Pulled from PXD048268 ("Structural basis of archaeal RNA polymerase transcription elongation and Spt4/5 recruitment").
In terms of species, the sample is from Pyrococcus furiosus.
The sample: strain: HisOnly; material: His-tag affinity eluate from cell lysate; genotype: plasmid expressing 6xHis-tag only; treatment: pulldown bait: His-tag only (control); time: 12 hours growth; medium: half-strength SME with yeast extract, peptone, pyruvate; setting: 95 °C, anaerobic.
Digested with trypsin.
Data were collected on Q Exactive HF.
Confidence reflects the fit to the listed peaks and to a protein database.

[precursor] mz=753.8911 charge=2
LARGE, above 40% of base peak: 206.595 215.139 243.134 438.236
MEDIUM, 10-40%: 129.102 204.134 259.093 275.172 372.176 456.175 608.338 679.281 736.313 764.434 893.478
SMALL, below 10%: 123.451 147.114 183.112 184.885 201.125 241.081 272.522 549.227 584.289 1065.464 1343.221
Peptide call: IEEELEGVAVYAGK, probability 99%
Modified residues: none; Precursor mass error: +4.2 ppm; Intensity explained: 60%; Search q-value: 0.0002; From protein: Enolase (eno, Q8U477); Position in protein: 410-423; Organism: Pyrococcus furiosus; Observed mass: 1505.768 Da; Stretches of unproven order: I1-E2, E4-L5, G7-V8, A9-V10
Ion assignments: y1-H2O+ (129.10), y1+ (147.11), y2+ (204.13), a2+ (215.14), internal-EE-H2O (241.08), b2+ (243.13), internal-EE (259.09), y3+ (275.17), b3+ (372.18), y4+ (438.24), y6+ (608.34), y8+ (764.43), y9+ (893.48)